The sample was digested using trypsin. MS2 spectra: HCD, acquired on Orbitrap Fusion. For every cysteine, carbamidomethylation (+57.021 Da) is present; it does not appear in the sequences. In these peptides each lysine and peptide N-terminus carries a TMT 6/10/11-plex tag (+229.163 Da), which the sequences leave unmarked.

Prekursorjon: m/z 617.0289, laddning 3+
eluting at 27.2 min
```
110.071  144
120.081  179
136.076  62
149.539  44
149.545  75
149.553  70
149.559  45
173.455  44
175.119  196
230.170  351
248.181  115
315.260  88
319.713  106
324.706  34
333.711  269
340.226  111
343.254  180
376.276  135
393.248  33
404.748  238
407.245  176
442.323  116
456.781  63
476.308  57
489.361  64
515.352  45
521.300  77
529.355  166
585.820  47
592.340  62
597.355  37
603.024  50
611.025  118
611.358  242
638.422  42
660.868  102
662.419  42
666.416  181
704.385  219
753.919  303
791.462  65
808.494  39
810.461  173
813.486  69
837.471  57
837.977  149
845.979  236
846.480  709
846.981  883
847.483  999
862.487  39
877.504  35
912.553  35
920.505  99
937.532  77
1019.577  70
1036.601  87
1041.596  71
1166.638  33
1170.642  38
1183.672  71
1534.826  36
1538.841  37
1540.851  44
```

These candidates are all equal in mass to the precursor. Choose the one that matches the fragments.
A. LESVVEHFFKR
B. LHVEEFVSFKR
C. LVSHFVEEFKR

C, which is LVSHFVEEFKR.

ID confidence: 99%
Fragment annotation: y1 at 175.119 | y3^2 at 340.226 | y4 at 808.494 | y4^2 at 404.748 | y5 at 937.532 | y6 at 1036.601 | y7 at 1183.672 | y7^2 at 592.340 | y8^2 at 660.868 | y9^2 at 704.385 | y10^2 at 753.919 | b1 at 343.254 | b2 at 442.323 | b3 at 529.355 | b4 at 666.416 | b4^2 at 333.711 | b5 at 813.486 | b5^2 at 407.245 | b6 at 912.553 | b6^2 at 456.781 | b7 at 1041.596 | b7^2 at 521.300 | b8 at 1170.642 | b8^2 at 585.820 | b10^2 at 837.977 | y2-NH3 at 515.352 | y3-NH3 at 662.419 | y4-NH3 at 791.462 | y5-NH3 at 920.505 | y6-NH3 at 1019.577 | y7-NH3 at 1166.638 | b4-H2O^2 at 324.706 | a1 at 315.260 | a4 at 638.422 | precursor-H2O^3 at 611.025 | precursor-NH3^3 at 611.358 | H immonium at 110.071 | F immonium at 120.081 | cleaved tag at 230.170